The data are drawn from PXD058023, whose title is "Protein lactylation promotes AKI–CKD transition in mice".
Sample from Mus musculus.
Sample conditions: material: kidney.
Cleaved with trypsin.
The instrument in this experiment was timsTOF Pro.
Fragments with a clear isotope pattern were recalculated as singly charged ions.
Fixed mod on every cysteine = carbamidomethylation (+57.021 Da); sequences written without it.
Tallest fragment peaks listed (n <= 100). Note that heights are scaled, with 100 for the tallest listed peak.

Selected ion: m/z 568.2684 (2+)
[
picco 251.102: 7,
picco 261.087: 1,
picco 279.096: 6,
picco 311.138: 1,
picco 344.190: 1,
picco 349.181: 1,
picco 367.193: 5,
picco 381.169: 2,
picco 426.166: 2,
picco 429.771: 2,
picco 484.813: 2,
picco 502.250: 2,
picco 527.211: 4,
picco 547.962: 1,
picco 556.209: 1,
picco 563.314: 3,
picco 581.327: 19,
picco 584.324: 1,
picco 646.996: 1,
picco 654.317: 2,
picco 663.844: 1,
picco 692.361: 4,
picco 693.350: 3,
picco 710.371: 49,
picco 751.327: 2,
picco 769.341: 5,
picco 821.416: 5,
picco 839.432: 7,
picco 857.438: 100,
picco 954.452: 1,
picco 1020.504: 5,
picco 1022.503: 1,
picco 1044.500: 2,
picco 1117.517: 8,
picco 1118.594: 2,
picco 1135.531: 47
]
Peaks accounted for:
251.102 → a2+
261.087 → b2-H2O+
279.096 → b2+
311.138 → internal-YF
367.193 → y3+
426.166 → b3+
563.314 → y4-H2O+
581.327 → y4+
654.317 → internal-YFEK[hydroxyisobutyryl]
692.361 → y5-H2O+
693.350 → y5-NH3+
710.371 → y5+
751.327 → b5-H2O+
769.341 → b5+
839.432 → y6-H2O+
857.438 → y6+
1020.504 → y7+
1135.531 → precursor+
Assignment: DYFEK[hydroxyisobutyryl]YGK
Certainty: very likely, 90%
Mods: hydroxyisobutyrylation on K5
Theoretical neutral mass: 1134.5233 Da
Precursor mass error: -1.0 ppm
Intensity explained: 88%
Bonds covered: 5 of 7